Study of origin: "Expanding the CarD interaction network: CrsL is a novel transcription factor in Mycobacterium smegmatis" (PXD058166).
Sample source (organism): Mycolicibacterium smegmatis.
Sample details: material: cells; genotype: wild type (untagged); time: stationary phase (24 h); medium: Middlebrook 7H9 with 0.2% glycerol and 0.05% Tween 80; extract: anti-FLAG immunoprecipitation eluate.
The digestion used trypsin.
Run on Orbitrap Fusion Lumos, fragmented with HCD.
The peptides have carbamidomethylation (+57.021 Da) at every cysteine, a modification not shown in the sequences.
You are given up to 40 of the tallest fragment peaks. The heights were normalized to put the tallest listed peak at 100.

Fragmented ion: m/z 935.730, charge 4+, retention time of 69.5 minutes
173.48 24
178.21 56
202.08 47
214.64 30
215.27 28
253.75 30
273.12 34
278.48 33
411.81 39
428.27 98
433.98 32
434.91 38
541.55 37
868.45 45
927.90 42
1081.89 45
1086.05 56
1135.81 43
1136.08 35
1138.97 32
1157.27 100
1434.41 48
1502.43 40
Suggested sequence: SGGAPETVLDGKTGTVVDGTDVDAITTAVGDLLADPRR, 60%; else another sequence or form, 40%
Observed mass: 3738.891 Da
Fragment ions: y3+ (428.27) | y3++ (214.64) | y21++ (1086.05) | b3+ (202.08) | b4+ (273.12)